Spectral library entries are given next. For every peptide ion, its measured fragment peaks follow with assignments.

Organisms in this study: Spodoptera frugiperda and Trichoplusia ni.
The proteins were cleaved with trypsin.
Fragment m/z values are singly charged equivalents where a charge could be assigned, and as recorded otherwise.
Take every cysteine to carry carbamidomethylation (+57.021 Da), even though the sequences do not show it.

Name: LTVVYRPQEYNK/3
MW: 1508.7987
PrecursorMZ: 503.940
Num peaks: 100
110.07 28
112.09 4 immonium R-NH3
115.09 11
120.08 21
125.11 10
129.10 100 y1-H2O
130.09 31 y1-NH3
133.04 7
136.08 49 immonium Y
141.10 4
142.12 31
143.08 6
144.08 4
147.11 50 y1
152.11 16
155.12 4
157.13 6
158.09 3
159.09 7
169.10 4
169.13 12
171.15 25
173.13 39
174.05 4
175.12 21
183.06 21
183.11 9
185.07 18
185.16 8
186.12 11
187.11 5
187.14 43 a2
197.13 20 b2-H2O
199.14 8
199.18 14
201.12 19
209.09 8
213.16 3
215.14 27 b2
226.12 30
227.10 4
227.18 18
234.15 6
235.14 4
243.11 3
244.13 12 y2-NH3
246.12 4
260.14 5
261.16 27 y2
278.15 39
283.14 4
296.20 8 b3-H2O
300.19 3
303.14 7
312.13 3
318.18 5
320.17 5
326.17 4
329.10 5
333.19 3
355.16 6 internal-PQE
391.24 3
419.24 5 internal-VYR
424.22 7 y3
486.23 3
512.28 3
518.30 5
627.32 3
639.26 4
674.33 9
745.37 5
773.39 14
778.37 8 y6
792.36 3
793.38 10
844.47 9
872.46 16
908.43 4
917.41 3
934.42 4
936.46 5
951.44 3
952.42 5
973.51 6
1007.49 5
1007.51 7
1035.48 5
1050.50 4
1051.49 9
1079.51 6
1097.54 22 y8
1098.50 6
1149.57 4
1150.56 5
1151.52 4
1179.58 4 y9-NH3
1196.56 5
1196.60 21 y9
1295.68 14 y10
1396.72 6 y11
Assignment confidence: 99%

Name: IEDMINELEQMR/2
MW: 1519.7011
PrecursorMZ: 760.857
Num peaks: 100
110.07 9
112.09 2 immonium R-NH3
115.09 4
116.07 2
120.08 29
129.07 1
129.10 11
130.09 8
136.08 19
143.12 2
147.11 12
155.08 5
157.13 3
158.09 6 y1-NH3
169.10 3
169.13 5
171.08 4
171.11 4
174.05 2
174.07 2
175.12 30 y1
183.11 3
183.15 7
185.16 2
197.13 9
199.18 5
200.14 8 internal-IN-CO
201.12 4
211.14 4
212.10 6
213.09 2
214.12 4
215.14 47 a2
217.14 10 internal-MI-CO
219.08 8 internal-DM-CO
219.11 4
226.12 7
226.15 3
227.07 4 internal-ED-H2O
227.18 3
228.13 7 internal-IN
229.12 2
230.11 4
233.09 4
233.16 1
240.13 4
242.15 2
243.11 2
243.13 37 b2
244.09 7 internal-NE
244.16 3
245.08 13 internal-ED
245.13 6 internal-MI
247.07 12 internal-DM
249.16 2
254.15 6
289.13 6 y2-NH3
306.16 8 y2
310.21 3
314.14 2
325.19 3
340.15 3 b3-H2O
355.16 3
357.18 6 internal-INE
358.11 4
358.16 95 b3
368.19 3
371.19 2 internal-LEQ
376.12 11 internal-EDM
399.18 3
413.20 13
417.19 3 y3-NH3
426.22 4
434.22 20 y3
443.20 2
461.21 5 a4
471.19 2 b4-H2O
471.30 14
477.24 2
486.22 1
489.20 6 b4
531.26 2
545.26 1
563.26 19 y4
676.34 28 y5
744.84 2
787.37 5 y6-H2O
805.39 23 y6
872.47 3
873.45 10
893.58 5
901.43 2 y7-H2O
902.40 13 y7-NH3
919.43 100 y7
930.40 4
1032.51 51 y8
1163.55 22 y9
1261.56 2 y10-NH3
1278.58 57 y10
1407.62 14 y11
Assignment confidence: 99%

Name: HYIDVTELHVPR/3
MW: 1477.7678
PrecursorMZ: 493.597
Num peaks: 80
110.07 100 immonium H
112.09 1 immonium R-NH3
115.09 1
120.08 2
129.10 1
136.08 19 immonium Y
138.07 4
147.11 1
158.09 1 y1-NH3
166.06 2
173.13 1 internal-VT-CO
175.12 15 y1
183.11 2 internal-VT-H2O
185.16 1
187.11 5 internal-DV-CO
201.12 3 internal-VT
203.10 1 internal-TE-CO
209.14 6 internal-HV-CO
212.14 1
213.09 1 internal-TE-H2O
215.10 2 internal-DV
215.14 2
223.16 2 internal-LH-CO
228.11 5
229.12 5 internal-ID
231.10 3 internal-TE
234.12 1
237.13 7 internal-HV
249.16 13 internal-YI-CO
251.15 5 internal-LH
254.65 22 y4 2+
255.15 10 y2-NH3
272.17 34 y2
273.13 26 a2
277.15 3 internal-YI
298.14 2 internal-DVT-H2O
301.13 27 b2
316.15 1 internal-DVT
335.22 1
350.22 3 internal-LHV
354.21 1 y3-NH3
362.18 2 internal-ELH-H2O
371.24 26 y3
380.19 3 internal-ELH
392.18 6 internal-YID
396.20 8 b3-H2O
414.21 5 b3
427.18 1
481.24 1 internal-TELH
491.27 1 y4-NH3
508.30 35 y4
511.23 1 b4-H2O
529.24 19 b4
558.28 1
580.31 2
600.31 4 a5
607.32 1
621.38 23 y5
628.31 9 b5
695.33 2
711.35 13 b6-H2O
729.36 4 b6
732.41 4 y6-H2O
744.38 3
750.43 13 y6
794.41 1
809.43 1
830.40 1 a7
833.45 1
840.39 4 b7-H2O
851.47 20 y7
858.40 6 b7
950.54 8 y8
971.48 3 b8
1047.55 2 y9-H2O
1065.57 18 y9
1079.53 1
1160.64 1 y10-H2O
1178.65 2 y10
1478.77 2 parent
Assignment confidence: 99%

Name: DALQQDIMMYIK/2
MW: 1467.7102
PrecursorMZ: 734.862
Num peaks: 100
110.07 11
120.08 21
129.07 9
129.10 36 y1-H2O
130.09 36 y1-NH3
131.12 27
136.08 40 immonium Y
141.07 6
143.12 5
146.09 8
147.11 69 y1
157.13 9 internal-AL-CO
159.08 58 a2
174.05 4
175.12 23
182.04 8
183.11 4
185.13 5 internal-AL
187.07 100 b2
187.14 9
197.13 4
199.07 4
199.18 5
201.12 19 internal-DI-CO
212.10 7
213.09 4
215.14 5
217.14 4 internal-IM-CO
225.12 10
228.13 4
229.12 13 internal-DI
239.11 8
240.10 16
242.15 42 internal-LQ
242.19 5 y2-H2O
243.13 4
244.09 11 internal-QD
245.13 7 internal-IM
246.16 4
249.16 15
254.15 11
255.13 12
260.20 46 y2
263.09 14
288.20 10
295.11 13 internal-MY
300.16 40 b3
317.18 6
347.17 7
354.14 8
355.12 23
357.18 15 internal-QDI
360.16 27 internal-DIM
372.15 9 internal-QQD
376.18 8 internal-IMM
378.10 17
395.19 8
408.19 4 internal-MYI
423.19 4
423.26 51 y3
426.15 22 internal-MMY
428.21 5 b4
440.21 18
467.23 5
468.21 34
471.19 22
485.23 6 internal-LQQD
488.22 9 internal-QDIM
491.20 17 internal-DIMM
511.24 7
526.24 4
539.24 5 internal-IMMY
554.30 42 y4
559.32 6
567.77 5
582.23 5
598.26 6
599.25 28
602.23 11
619.26 4
646.33 5
654.26 12
674.35 5
685.34 49 y5
729.31 6
730.29 12
754.32 4
764.31 4
782.33 6
798.42 22 y6
847.39 4
864.42 12
892.37 13
913.45 34 y7
977.50 8
1024.49 29 y8-NH3
1041.51 30 y8
1151.56 32 y9-H2O
1152.54 14 y9-NH3
1169.57 12 y9
Assignment confidence: 99%

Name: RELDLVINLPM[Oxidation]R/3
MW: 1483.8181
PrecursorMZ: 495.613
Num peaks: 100
110.07 13
112.09 2 immonium R-NH3
120.08 99
129.10 10
130.09 3
136.08 30
147.11 6
156.08 5
157.11 2 y1-H2O
158.09 7 y1-NH3
166.06 3
166.09 3
173.13 5
175.12 32 y1
183.11 4
183.15 6
185.16 3
186.09 5
186.12 2
187.14 3
199.18 9
200.14 5
201.12 4
207.11 16
210.11 3 y3 2+
211.14 4
212.10 3
213.09 11
214.12 2
215.14 6
219.15 67
223.11 2
223.16 4
227.17 4
228.13 10
233.16 18
234.12 3
235.11 7
237.12 2
241.13 2
243.13 5
247.14 27
249.16 3
251.15 15
261.16 6
270.11 4
271.17 7
287.13 2
288.20 7
326.17 2
338.18 8
343.16 2
350.15 6
355.21 28 y3-CH4SO
357.18 5
364.23 7
387.27 3
400.27 2
402.18 3 y3-NH3
419.21 25 y3
428.25 2
449.21 6
456.24 4
468.29 8 y4-CH4SO
484.29 3
497.24 4 b4-NH3
499.34 4
501.31 26
514.26 56 b4
532.29 7 y4
544.29 4
562.30 3
565.31 5
570.37 13
582.33 35 y5-CH4SO
593.30 3
599.35 2 a5
606.36 3
612.34 3
613.33 3
627.34 51 b5
630.36 45
646.33 15 y5
661.29 3
678.40 3
679.39 4
683.46 7
695.42 21 y6-CH4SO
698.42 20 a6
726.41 46 b6
730.41 4
743.44 100
759.42 6 y6
774.38 4
780.51 18
811.50 4 a7
839.50 6 b7
890.51 31
953.54 9 b8
1105.67 4
Assignment confidence: 99%

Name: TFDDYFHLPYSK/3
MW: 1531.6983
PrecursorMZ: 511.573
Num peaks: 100
110.07 38 immonium H
114.09 5
115.09 2
120.08 85 immonium F
129.10 25 y1-H2O
130.07 2
130.09 15 y1-NH3
132.08 2
136.08 58 immonium Y
147.11 17 y1
157.13 2
158.10 6
159.11 75
171.11 2
173.13 5
175.12 16
176.11 10
177.10 9
183.05 2
183.15 2 internal-LP-CO
185.06 4
185.13 3
185.16 3
186.09 2
186.12 3
187.11 37
198.12 2
199.11 2 y3 2+
201.12 4
203.07 4 internal-DD-CO
203.12 6
211.14 3 internal-LP
214.12 2
216.13 9 y2-H2O
217.10 3
221.13 100 a2
223.15 5 internal-HL-CO
228.13 3
231.06 6 internal-DD
231.11 2 b2-H2O
233.13 7
233.16 9
234.15 30 y2
235.11 4
244.17 4
249.12 5 b2
251.10 6 internal-YS
251.15 11 internal-HL
285.13 12 internal-FH
299.17 8
300.19 6
316.15 3
320.12 2
327.20 3
348.15 7 internal-PYS
361.20 16
366.17 2
370.25 2
376.19 2
378.13 8 internal-FDD
394.12 8 internal-DDY
397.21 6 y3
398.22 9
405.21 2
448.20 6 internal-YFH
458.31 46
476.25 5 y4-H2O
494.26 55 y4
513.19 2
556.32 2
561.28 3 internal-YFHL
563.22 4 internal-DYFH
573.34 17
574.34 24
585.29 2 y9 2+
589.34 3 y5-H2O
607.35 14 y5
633.23 2
650.26 8
676.31 4
678.25 17
703.39 2
704.39 4
720.40 15
721.41 53
744.40 20 y6
763.34 4
773.33 2
791.33 14
797.32 2
819.43 2
820.42 3
825.32 4
833.49 6
834.49 42
891.47 10 y7
907.46 3
938.40 4
1054.54 3 y8
1284.60 4 y10
Assignment confidence: 99%